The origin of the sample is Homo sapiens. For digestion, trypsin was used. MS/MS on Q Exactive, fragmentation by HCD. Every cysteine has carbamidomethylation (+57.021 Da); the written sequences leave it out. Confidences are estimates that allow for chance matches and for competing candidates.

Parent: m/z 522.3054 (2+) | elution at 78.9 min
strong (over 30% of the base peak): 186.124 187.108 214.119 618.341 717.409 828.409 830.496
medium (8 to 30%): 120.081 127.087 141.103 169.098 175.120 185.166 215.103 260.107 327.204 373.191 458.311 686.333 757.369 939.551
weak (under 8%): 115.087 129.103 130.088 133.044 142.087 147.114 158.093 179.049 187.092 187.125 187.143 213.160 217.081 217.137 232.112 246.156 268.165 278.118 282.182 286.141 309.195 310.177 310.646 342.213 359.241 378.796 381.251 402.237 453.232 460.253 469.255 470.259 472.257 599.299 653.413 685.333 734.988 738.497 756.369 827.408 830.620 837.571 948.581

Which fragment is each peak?
175.120: y_1 +R, 246.156: y_2 +A, 359.241: y_3 +L, 458.311: y_4 +V, 618.341: y_5 +C, 717.409: y_6 +V, 830.496: y_7 +L, 214.119: b_2 +NV, 327.204: b_3 +L, 158.093: y_1-17, 342.213: y_3-17, 309.195: b_3-18, 310.177: b_3-17, 186.124: a_2, 185.166: int(VL-28), 213.160: int(VL), 232.112: int(VC-28), 260.107: int(VC), 373.191: int(LVC), 472.257: int(VLVC), 133.044: Imm-C(cam), 187.125: a_2+i

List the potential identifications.
NVLVCVLAR (confident, 99%)